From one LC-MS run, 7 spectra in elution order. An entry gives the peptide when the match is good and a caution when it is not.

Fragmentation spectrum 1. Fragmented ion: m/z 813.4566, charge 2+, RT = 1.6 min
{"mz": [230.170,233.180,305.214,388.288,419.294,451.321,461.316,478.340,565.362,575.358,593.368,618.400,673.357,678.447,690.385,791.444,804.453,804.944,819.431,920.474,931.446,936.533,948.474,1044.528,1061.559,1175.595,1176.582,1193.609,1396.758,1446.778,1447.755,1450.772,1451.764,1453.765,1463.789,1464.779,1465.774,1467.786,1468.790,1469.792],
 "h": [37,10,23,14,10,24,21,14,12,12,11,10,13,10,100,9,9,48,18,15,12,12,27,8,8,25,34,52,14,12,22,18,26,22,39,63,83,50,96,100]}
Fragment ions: y1 (451.32), y2 (565.36), y3 (678.45), y5 (936.53), b1 (461.32), b2 (575.36), b3 (690.39), b4 (819.43), b5 (948.47), b6 (1061.56), b7 (1175.60), b3-NH3 (673.36), b5-NH3 (931.45), b6-NH3 (1044.53), a5 (920.47), precursor-H2O^2+ (804.45), precursor-NH3^2+ (804.94), whole tag (305.21)
Best hit: (tmtpro)-RNDEELNK(tmtpro)
Reliability: 99%
Molecular formula: C56[13C]14H118N16[15N]4O23
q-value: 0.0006

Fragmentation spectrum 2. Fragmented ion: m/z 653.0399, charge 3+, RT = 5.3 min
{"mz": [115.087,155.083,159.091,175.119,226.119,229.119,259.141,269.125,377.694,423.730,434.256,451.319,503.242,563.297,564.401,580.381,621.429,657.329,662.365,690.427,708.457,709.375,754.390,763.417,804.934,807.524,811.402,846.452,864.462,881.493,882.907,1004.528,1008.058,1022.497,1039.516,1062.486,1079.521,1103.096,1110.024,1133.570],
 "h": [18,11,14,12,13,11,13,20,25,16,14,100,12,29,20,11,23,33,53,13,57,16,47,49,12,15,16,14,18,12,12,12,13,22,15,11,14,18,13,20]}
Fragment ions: y1 (451.32), y2 (564.40), y3 (621.43), y4 (708.46), y5 (807.52), b1 (434.26), b2 (563.30), b3 (662.37), b4 (763.42), b5 (864.46), b5-H2O (846.45), int. EV (229.12)
Best hit: (tmtpro)-EEVTTREVSGIK(tmtpro) via the M+1 peak
Reliability: 90%
Molecular formula: C72[13C]14H148N18[15N]4O28
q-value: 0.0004
Organism: Homo sapiens

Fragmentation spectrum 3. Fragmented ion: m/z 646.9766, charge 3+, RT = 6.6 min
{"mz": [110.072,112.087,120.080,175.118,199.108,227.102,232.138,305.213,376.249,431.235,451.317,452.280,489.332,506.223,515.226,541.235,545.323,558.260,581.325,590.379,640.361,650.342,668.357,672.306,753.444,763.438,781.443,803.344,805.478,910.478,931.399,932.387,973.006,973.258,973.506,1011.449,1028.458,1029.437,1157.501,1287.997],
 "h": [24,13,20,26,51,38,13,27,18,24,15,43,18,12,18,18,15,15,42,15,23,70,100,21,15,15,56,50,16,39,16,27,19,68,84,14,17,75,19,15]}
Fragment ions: y1 (175.12), y5 (558.26), y6 (672.31), y7 (803.34), y8 (932.39), y9 (1029.44), y9^2+ (515.23), b1 (452.28), b2 (581.33), b3 (668.36), b4 (781.44), b5 (910.48), y5-NH3 (541.24), y9-H2O^2+ (506.22), b3-H2O (650.34), b4-H2O (763.44), a3 (640.36), a4 (753.44), int. EP-CO (199.11), int. EP (227.10), immonium R-NH3 (112.09), immonium F (120.08), whole tag (305.21)
Best hit: (tmtpro)-FESLEPEMNN(-nh3)QASR
Reliability: 55%
Not ruled out: (tmtpro)-FESLEPEMNNQ(-nh3)ASR [20%]
Localization is not certain.

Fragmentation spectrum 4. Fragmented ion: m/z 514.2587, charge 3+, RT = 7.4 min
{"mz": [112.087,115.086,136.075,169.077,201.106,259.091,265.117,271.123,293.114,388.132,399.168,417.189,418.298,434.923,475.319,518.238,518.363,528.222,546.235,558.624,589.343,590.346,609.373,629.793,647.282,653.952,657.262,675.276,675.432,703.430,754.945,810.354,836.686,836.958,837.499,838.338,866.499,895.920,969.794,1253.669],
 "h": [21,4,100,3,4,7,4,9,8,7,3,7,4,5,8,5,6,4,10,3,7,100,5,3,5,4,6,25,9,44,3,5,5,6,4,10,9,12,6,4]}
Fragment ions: y3 (417.19), y4 (546.24), y5 (675.28), y6 (838.34), b1 (418.30), b2 (475.32), b3 (590.35), b4 (703.43), b5 (866.50), y4-H2O (528.22), y5-H2O (657.26), a4 (675.43), int. EE (259.09), int. YE-CO (265.12), int. YE (293.11), immonium R-NH3 (112.09), immonium Y (136.08)
Best hit: (tmtpro)-LGDLYEEE(-h2o)MR
Reliability: 45%
Not ruled out: (tmtpro)-LGDLYEE(-h2o)EMR [10%]
Localization is not certain.

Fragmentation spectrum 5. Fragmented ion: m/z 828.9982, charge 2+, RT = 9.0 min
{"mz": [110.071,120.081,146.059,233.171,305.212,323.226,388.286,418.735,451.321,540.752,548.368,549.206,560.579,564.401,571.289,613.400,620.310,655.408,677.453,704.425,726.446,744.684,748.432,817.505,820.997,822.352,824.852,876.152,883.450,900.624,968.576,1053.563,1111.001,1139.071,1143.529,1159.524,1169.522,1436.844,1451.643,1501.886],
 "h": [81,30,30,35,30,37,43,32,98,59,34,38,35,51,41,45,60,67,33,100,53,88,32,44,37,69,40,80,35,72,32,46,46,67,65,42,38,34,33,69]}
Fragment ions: y1 (451.32), y3 (655.41), y4 (726.45), b5 (704.43), b6 (817.51), a3 (548.37), immonium F (120.08), whole tag (305.21)
Best hit: (tmtpro)-SLAGALNAGFK(tmtpro)
Reliability: 99%
Molecular formula: C63[13C]14H127N15[15N]4O20
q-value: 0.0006
Organism: Homo sapiens

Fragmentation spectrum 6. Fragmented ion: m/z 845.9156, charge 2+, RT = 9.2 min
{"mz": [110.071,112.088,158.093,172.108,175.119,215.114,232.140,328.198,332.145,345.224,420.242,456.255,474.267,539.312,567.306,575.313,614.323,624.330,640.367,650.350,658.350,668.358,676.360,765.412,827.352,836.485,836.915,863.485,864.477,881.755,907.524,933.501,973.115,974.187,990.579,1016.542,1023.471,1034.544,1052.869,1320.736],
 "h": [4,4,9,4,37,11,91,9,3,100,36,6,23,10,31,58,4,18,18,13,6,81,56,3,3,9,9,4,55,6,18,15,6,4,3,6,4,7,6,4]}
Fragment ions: y1 (175.12), y2 (232.14), y3 (345.22), y4 (474.27), y5 (575.31), y6 (676.36), y7 (827.35), y9 (1023.47), b1 (420.24), b2 (567.31), b3 (668.36), b4 (765.41), b5 (864.48), y1-NH3 (158.09), y2-NH3 (215.11), y3-NH3 (328.20), y4-H2O (456.26), y6-H2O (658.35), b3-H2O (650.35), a2 (539.31), a3 (640.37), a5 (836.49), precursor-H2O^2+ (836.92), int. TTE (332.15), immonium R-NH3 (112.09)
Best hit: (tmtpro)-DFTPVC(triox)TTELGR
Reliability: 90%
Molecular formula: C65[13C]7H116N16[15N]2O26S
Organism: Homo sapiens

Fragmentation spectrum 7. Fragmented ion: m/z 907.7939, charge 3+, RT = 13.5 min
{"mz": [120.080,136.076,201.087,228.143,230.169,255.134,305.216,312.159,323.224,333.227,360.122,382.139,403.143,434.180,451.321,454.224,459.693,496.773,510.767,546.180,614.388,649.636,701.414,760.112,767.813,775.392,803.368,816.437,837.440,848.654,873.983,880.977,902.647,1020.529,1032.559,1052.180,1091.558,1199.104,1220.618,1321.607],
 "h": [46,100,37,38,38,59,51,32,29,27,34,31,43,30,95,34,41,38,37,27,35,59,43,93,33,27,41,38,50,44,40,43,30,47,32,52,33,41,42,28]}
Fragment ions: y1 (451.32), y2 (614.39), y3 (701.41), y4 (816.44), b7 (1020.53), b8 (1091.56), b9 (1220.62), immonium F (120.08), immonium Y (136.08), whole tag (305.22)
Best hit: (tmtpro)-T(-h2o)AFDDAIAELDTLNEDSYK(tmtpro)
Reliability: 15%
Not ruled out: (tmtpro)-TAFD(-h2o)DAIAELDTLNEDSYK(tmtpro) [10%]; (tmtpro)-TAFDD(-h2o)AIAELDTLNEDSYK(tmtpro) [10%]
Localization is not certain.

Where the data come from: Sample origin: Homo sapiens. Conditions of this sample: run type: fraction series; material: spinal cord tissue; extract: high-pH reversed-phase peptide fraction; fraction: 54. The sample was digested using trypsin. Setup: Orbitrap Astral, HCD.